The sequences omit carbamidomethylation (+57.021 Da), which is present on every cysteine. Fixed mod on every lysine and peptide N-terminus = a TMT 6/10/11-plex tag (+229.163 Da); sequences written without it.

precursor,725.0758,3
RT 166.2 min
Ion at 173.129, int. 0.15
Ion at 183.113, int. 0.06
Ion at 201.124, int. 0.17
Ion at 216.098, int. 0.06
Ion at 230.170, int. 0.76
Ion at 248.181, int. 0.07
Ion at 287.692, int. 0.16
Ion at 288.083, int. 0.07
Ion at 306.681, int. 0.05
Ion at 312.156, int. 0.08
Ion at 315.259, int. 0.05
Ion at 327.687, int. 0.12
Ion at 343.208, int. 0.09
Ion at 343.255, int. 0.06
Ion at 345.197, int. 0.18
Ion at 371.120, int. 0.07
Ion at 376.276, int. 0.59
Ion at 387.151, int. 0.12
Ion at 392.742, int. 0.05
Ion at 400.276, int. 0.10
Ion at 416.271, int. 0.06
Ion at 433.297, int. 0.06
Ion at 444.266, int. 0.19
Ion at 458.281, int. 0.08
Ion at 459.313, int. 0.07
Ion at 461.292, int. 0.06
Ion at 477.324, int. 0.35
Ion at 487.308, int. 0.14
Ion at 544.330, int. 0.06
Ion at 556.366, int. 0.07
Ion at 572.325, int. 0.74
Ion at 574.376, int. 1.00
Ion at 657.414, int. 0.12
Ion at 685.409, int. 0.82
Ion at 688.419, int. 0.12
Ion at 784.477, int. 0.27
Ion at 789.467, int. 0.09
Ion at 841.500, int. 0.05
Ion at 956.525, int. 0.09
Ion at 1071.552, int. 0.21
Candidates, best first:
  DVQIVGDDLTVTNPTK 0.99
Calculated mass: 2172.2044 Da; Matched intensity: 86%; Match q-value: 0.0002; Protein match: phosphopyruvate hydratase (EMIHUDRAFT_465926, R1D5G4); Residues: 352-367; Neutral mass: 2172.206 Da; Stretches of unproven order: L9-V11
Ions assigned: 173.13 int. TV-CO, 183.11 int. TV-H2O, 201.12 int. TV, 216.10 int. TN, 230.17 intact tag, 287.69 y3(2+), 288.08 int. GDD, 345.20 b1, 376.28 y1, 387.15 int. VGDD, 416.27 a2, 444.27 b2, 459.31 y2-H2O, 477.32 y2, 544.33 a3, 556.37 y3-H2O, 572.33 b3, 574.38 y3, 657.41 a4, 685.41 b4, 688.42 y4, 784.48 b5, 789.47 y5, 841.50 b6, 956.53 b7, 1071.55 b8

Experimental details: The material is from Emiliania huxleyi. The protein sample was treated with trypsin for digestion. Fragmentation was carried out by HCD, with Q Exactive HF as the instrument.